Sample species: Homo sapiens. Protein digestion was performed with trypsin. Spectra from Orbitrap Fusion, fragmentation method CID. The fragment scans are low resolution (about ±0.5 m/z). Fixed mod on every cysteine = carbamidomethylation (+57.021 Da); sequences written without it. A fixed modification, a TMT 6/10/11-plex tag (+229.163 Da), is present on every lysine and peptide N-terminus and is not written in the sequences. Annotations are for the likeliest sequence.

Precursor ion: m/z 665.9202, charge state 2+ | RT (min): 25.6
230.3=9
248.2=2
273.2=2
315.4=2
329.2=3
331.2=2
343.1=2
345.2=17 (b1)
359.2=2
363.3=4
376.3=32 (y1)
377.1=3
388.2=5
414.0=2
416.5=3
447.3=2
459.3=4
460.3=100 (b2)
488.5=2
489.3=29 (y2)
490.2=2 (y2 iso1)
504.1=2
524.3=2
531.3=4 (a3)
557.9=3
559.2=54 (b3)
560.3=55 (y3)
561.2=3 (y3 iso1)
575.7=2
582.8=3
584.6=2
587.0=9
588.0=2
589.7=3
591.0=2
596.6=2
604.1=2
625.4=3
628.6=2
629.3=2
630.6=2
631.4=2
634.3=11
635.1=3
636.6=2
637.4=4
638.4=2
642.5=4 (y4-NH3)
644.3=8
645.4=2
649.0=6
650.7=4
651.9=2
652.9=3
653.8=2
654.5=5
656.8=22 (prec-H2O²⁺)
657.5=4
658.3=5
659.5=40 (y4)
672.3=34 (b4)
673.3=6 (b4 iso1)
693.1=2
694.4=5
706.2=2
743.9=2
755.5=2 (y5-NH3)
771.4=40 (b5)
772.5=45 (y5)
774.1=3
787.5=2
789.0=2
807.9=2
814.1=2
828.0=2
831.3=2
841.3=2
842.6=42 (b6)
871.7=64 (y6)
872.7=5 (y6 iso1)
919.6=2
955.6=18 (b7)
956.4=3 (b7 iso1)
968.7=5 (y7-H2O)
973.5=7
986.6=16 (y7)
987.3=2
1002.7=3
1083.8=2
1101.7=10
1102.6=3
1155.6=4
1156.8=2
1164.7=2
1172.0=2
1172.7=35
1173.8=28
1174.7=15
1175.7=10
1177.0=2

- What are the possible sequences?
  DDVIVALK (almost certain, 99%)

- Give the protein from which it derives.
  tRNA wybutosine-synthesizing protein 3 homolog (TYW3, Q6IPR3), residues 83 to 90.

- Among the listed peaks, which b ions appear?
  b1, b2, b3, b4, b5, b6 and b7.

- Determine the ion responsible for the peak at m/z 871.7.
  m/z 871.7 is labelled y6, which refers to the last 6 residues (VIVALK), charge 1+.